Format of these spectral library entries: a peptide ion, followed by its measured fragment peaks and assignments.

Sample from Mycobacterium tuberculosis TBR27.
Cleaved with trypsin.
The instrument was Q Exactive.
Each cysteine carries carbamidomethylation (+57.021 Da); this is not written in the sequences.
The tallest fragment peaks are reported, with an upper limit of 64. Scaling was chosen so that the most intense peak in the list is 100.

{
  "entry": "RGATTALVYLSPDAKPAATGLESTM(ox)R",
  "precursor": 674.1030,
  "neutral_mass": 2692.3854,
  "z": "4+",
  "moz": [129.102, 136.076, 157.097, 169.097, 175.119, 185.092, 200.139, 201.123, 213.086, 235.143, 240.133, 249.160, 277.154, 282.108, 284.124, 300.119, 336.195, 343.161, 364.188, 371.155, 385.730, 394.208, 412.219, 442.278, 446.236, 467.261, 499.251, 510.233, 530.308, 555.361, 558.299, 575.279, 639.266, 640.286, 643.388, 671.383, 718.422, 732.364, 742.456, 745.382, 748.886, 752.362, 770.451, 772.468, 780.887, 792.401, 809.386, 824.404, 846.432, 847.463, 848.948, 881.456, 905.519, 910.426, 917.464, 933.513, 960.556, 962.481, 1046.598, 1067.533, 1085.558, 1088.609, 1133.628, 1149.556],
  "rel": [25, 72, 5, 5, 7, 8, 16, 7, 20, 4, 5, 12, 7, 4, 28, 19, 11, 6, 7, 18, 19, 7, 22, 12, 13, 10, 10, 16, 5, 5, 36, 18, 12, 5, 16, 86, 11, 4, 29, 7, 11, 6, 100, 11, 21, 10, 10, 14, 6, 19, 4, 5, 12, 5, 4, 53, 12, 5, 9, 5, 61, 6, 7, 52],
  "ann": ["", "Imm-Y", "int SP-CO", "int PA", "y1", "int SP", "int AK", "int LS", "int PD", "", "int PAA", "int YL-CO", "int YL", "int SPD-H2O", "int PDA", "int SPD", "b7++", "", "int YLS", "int SPDA", "b8++", "", "int PDAK", "", "y4-CH4SO", "b9++", "", "y4", "a6", "", "b6", "y11++", "", "", "a7", "b7", "", "y14++", "a8", "y7-CH4SO", "y15-CH4SO++", "y6", "b8", "", "y15++", "y16-CH4SO++", "y7", "y16++", "y25+++", "", "", "", "a9", "y8", "y9-CH4SO", "b9", "", "y18++", "b10", "", "y11-CH4SO", "", "b11", "y11"]
}
Estimated probability: 0.99

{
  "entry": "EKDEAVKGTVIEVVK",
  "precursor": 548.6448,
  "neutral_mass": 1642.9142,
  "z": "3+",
  "moz": [129.102, 130.086, 136.076, 147.113, 159.077, 175.119, 185.165, 217.082, 222.124, 223.107, 228.170, 240.134, 243.134, 245.077, 246.181, 258.144, 311.172, 316.114, 337.151, 339.203, 342.203, 345.249, 355.160, 368.229, 386.240, 387.187, 388.230, 415.181, 441.270, 456.283, 474.293, 484.203, 486.809, 497.772, 501.316, 527.245, 530.637, 536.635, 536.975, 542.642, 542.975, 543.302, 555.236, 577.324, 581.327, 587.376, 614.401, 626.317, 628.373, 641.338, 654.307, 672.323, 686.445, 693.897, 694.395, 727.433, 761.403, 787.494, 826.504, 844.514, 858.468, 972.609, 1042.539, 1141.622],
  "rel": [100, 17, 19, 23, 2, 2, 3, 5, 9, 3, 2, 33, 7, 13, 16, 6, 2, 19, 7, 5, 11, 11, 12, 2, 2, 5, 6, 6, 3, 5, 9, 7, 7, 3, 12, 2, 2, 3, 9, 13, 18, 6, 10, 2, 5, 15, 5, 8, 5, 5, 13, 2, 6, 11, 13, 3, 9, 6, 7, 34, 4, 9, 2, 3],
  "ann": ["y1-H2O", "y1-NH3", "", "y1", "int GT", "", "", "int DE-CO", "", "", "y2-H2O", "b2-H2O", "int IE", "int DE", "y2", "b2", "", "int DEA", "", "", "int VIE", "y3", "b3-H2O", "", "int VKGT", "", "", "int DEAV", "int VIEV", "y4-H2O", "y4", "b4-H2O", "y9++", "", "", "", "", "", "", "precursor-H2O+++", "precursor-NH3+++", "precursor-NH3+++ isotope", "b5-H2O", "", "", "y5", "", "", "", "b12-H2O++", "b6-H2O", "b6", "y6", "y13++", "y13++ isotope", "", "", "y7", "y8-H2O", "y8", "", "y9", "", ""]
}
Estimated probability: 0.99

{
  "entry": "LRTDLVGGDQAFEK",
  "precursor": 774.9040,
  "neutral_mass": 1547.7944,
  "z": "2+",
  "moz": [120.081, 129.102, 130.086, 147.113, 191.117, 219.112, 230.076, 240.134, 244.093, 247.103, 249.124, 253.166, 258.145, 270.193, 276.155, 277.118, 358.134, 423.223, 464.248, 469.239, 472.760, 486.266, 494.260, 514.271, 528.277, 555.290, 563.796, 564.297, 582.325, 599.351, 604.307, 605.294, 622.320, 670.425, 698.418, 737.346, 755.440, 765.895, 766.397, 812.464, 830.485, 851.389, 855.504, 927.488, 950.456, 1027.535, 1028.559, 1055.547, 1063.540, 1064.538, 1098.586, 1100.575, 1126.586, 1245.662, 1246.661, 1273.656, 1274.655, 1279.613, 1374.702, 1375.704, 1402.698, 1403.698, 1420.719, 1421.702],
  "rel": [57, 40, 37, 56, 7, 7, 12, 21, 6, 6, 8, 29, 59, 10, 48, 12, 9, 51, 10, 8, 14, 61, 21, 5, 15, 6, 13, 17, 5, 24, 9, 19, 26, 11, 58, 5, 16, 10, 18, 12, 5, 24, 6, 100, 10, 5, 6, 30, 10, 15, 31, 8, 58, 23, 27, 32, 35, 10, 10, 12, 29, 41, 7, 7],
  "ann": ["Imm-F", "y1-H2O", "y1-NH3", "y1", "int AF-CO", "int AF", "int GGD", "", "int DQ", "", "int FE-CO", "b2-NH3", "y2-H2O", "b2", "y2", "int FE", "int GGDQ", "y3", "b9++", "b4-NH3", "", "b4", "y4", "", "b10++", "", "b11++", "b11++ isotope", "b5-NH3", "b5", "y5-H2O", "y5-NH3", "y5", "a6", "b6", "y6", "b7", "precursor-H2O++", "precursor-NH3++", "b8", "", "y8", "", "b9", "y9", "", "", "b10", "y10", "", "a11", "", "b11", "a12", "a12 isotope", "b12", "b12 isotope", "y12", "a13", "a13 isotope", "b13", "b13 isotope", "", ""]
}
Estimated probability: 0.99

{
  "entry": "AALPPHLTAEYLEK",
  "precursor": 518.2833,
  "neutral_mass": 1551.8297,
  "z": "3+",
  "moz": [120.081, 129.102, 130.086, 136.076, 143.081, 143.118, 147.113, 149.045, 157.133, 167.055, 171.113, 175.119, 183.149, 185.165, 187.144, 201.123, 204.134, 211.144, 213.160, 215.138, 223.155, 230.113, 235.119, 240.134, 243.134, 251.150, 256.165, 258.144, 272.158, 276.156, 281.051, 299.061, 344.974, 346.209, 359.028, 389.239, 415.035, 445.258, 543.284, 544.283, 546.319, 547.328, 552.290, 553.272, 555.323, 570.793, 600.817, 611.862, 640.378, 640.879, 649.341, 657.366, 658.359, 728.401, 746.383, 821.453, 822.451, 853.425, 909.440, 910.461, 966.519, 1022.528, 1103.556, 1200.626],
  "rel": [33, 36, 22, 23, 29, 43, 43, 13, 9, 13, 13, 14, 21, 58, 100, 11, 11, 23, 18, 31, 9, 9, 35, 12, 9, 16, 10, 29, 14, 18, 11, 76, 16, 12, 11, 10, 17, 11, 11, 12, 14, 17, 49, 28, 33, 9, 20, 9, 90, 92, 77, 17, 9, 16, 13, 11, 36, 24, 18, 9, 19, 9, 9, 13],
  "ann": ["", "y1-H2O", "y1-NH3", "Imm-Y", "b2", "", "y1", "", "", "", "", "", "", "", "", "", "", "", "", "", "", "", "", "", "", "", "b3", "y2-H2O", "", "y2", "", "", "", "", "", "y3", "", "int LPPH", "y9-H2O++", "", "", "", "", "", "", "", "y10++", "", "", "", "y11++", "", "", "", "", "", "", "y7", "", "", "y8", "", "", "y10"]
}
Estimated probability: 0.99

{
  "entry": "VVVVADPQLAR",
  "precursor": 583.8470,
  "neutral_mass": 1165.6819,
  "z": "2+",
  "moz": [120.081, 129.103, 136.076, 143.118, 147.113, 158.092, 171.113, 171.149, 173.128, 175.119, 183.149, 185.165, 193.097, 195.089, 199.144, 199.181, 201.123, 211.143, 226.119, 227.175, 234.123, 246.155, 253.191, 258.145, 270.180, 278.113, 286.139, 292.680, 294.148, 298.179, 298.212, 310.114, 339.202, 341.256, 359.241, 369.249, 385.205, 403.229, 410.242, 429.154, 457.148, 472.289, 487.294, 532.272, 563.327, 567.327, 603.307, 618.331, 699.377, 702.379, 703.372, 736.366, 770.415, 774.426, 793.416, 803.430, 811.465, 864.449, 869.484, 875.461, 939.466, 968.551, 1013.560, 1014.567],
  "rel": [4, 5, 24, 2, 2, 2, 3, 96, 3, 15, 3, 1, 3, 1, 100, 10, 2, 1, 5, 3, 1, 2, 7, 2, 5, 2, 2, 4, 1, 1, 30, 3, 2, 2, 2, 4, 3, 4, 2, 1, 2, 3, 1, 3, 1, 7, 7, 1, 14, 5, 4, 1, 45, 2, 3, 6, 2, 1, 37, 5, 3, 33, 11, 11],
  "ann": ["", "", "", "int VA-CO", "", "y1-NH3", "int VA", "a2", "", "y1", "", "", "", "", "b2", "", "", "", "int PQ", "", "", "y2", "", "", "int VVA", "", "int VAD", "y5++", "", "", "b3", "", "int PQL", "", "y3", "int VVVA", "int VVAD", "", "int PQLA", "", "", "", "y4", "", "", "y5-NH3", "", "", "y6", "", "", "", "y7", "", "", "", "", "", "y8", "", "", "y9", "", ""]
}
Estimated probability: 0.99